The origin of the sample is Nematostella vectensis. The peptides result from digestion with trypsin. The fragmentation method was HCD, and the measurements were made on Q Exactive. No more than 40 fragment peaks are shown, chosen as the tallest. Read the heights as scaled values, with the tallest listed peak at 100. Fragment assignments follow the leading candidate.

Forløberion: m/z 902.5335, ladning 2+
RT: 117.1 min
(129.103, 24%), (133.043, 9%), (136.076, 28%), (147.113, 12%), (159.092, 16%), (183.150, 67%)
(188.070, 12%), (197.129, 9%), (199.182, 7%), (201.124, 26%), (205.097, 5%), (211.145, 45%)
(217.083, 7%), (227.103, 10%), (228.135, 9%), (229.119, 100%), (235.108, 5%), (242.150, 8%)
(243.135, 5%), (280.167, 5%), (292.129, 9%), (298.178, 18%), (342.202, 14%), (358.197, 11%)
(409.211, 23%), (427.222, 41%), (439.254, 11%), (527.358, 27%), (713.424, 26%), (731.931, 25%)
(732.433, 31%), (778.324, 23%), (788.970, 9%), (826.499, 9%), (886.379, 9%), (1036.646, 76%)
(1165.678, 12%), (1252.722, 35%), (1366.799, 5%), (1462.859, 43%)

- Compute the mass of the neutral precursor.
  First m/z − 1.00728, then × 2: 1803.052 Da.

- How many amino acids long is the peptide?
  The peptide has 17 residues.

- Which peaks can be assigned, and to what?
  y1 147.11, y5 527.36, y7 713.42, y8 826.50, y10 1036.65, y11 1165.68, y12 1252.72, y14 1462.86, y14^2 731.93, b2 229.12, b3 342.20, b4 439.25, y1-H2O 129.10, a2 201.12, internal IP-CO 183.15, internal IP 211.15, internal SE 217.08, internal EP 227.10, internal EI 243.14, internal PIS-H2O 280.17, internal PIS 298.18, internal PISE 427.22, y14^2 M+1 732.43

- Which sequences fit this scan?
    VEIPISEPLIGEPAIVK, probability 99%

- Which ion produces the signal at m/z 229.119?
  The identity of the m/z 229.119 peak is b2: the first 2 residues (VE), charge 1+.